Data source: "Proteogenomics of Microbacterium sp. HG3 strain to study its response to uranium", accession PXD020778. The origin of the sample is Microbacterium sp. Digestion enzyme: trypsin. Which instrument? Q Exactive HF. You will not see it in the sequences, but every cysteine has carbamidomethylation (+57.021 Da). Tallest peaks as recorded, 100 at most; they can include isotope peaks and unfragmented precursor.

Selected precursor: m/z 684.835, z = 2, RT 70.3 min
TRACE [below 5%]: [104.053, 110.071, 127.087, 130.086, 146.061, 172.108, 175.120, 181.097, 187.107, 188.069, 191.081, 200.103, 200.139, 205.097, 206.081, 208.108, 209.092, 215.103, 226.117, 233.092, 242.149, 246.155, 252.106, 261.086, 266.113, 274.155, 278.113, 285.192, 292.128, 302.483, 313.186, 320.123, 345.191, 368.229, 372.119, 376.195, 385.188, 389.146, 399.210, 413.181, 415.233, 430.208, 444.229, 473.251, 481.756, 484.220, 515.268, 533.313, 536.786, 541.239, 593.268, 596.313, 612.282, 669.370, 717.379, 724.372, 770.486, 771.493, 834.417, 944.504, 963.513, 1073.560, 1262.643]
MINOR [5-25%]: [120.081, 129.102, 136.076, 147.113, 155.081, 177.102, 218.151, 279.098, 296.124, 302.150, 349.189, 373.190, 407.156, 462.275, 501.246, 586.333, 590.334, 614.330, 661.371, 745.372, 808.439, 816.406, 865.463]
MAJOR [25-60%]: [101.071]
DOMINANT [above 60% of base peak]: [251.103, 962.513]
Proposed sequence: DYQPGFAGALMAK
Estimated confidence: 0.99
Chemical formula: C62H93N15O18S
Calculated monoisotopic mass: 1367.6544 Da
Cleavages seen: 11 of 12
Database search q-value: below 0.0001
Order taken from the database: D1-Y2
Assigned peaks: 101.07 Imm-Q | 104.05 Imm-M | 120.08 Imm-F | 127.09 internal PG-28 | 129.10 y1-18 | 130.09 y1-17 | 136.08 Imm-Y | 147.11 y1 | 155.08 internal PG | 177.10 internal GF-28 | 200.10 internal AGA | 200.14 y2-18 | 205.10 internal GF | 218.15 y2 | 226.12 internal QP | 242.15 internal GAL | 251.10 a2 | 252.11 a2 isotope | 261.09 b2-18 | 279.10 b2 | 292.13 internal YQ | 302.15 internal PGF | 313.19 internal AGAL | 349.19 y3 | 373.19 internal PGFA | 389.15 b3-18 | 407.16 b3 | 430.21 internal QPGF | 462.28 y4 | 473.25 y10-17^2+ | 481.76 y10^2+ | 501.25 internal PGFAGA | 533.31 y5 | 590.33 y6 | 661.37 y7 | 808.44 y8 | 865.46 y9 | 962.51 y10 | 963.51 y10 isotope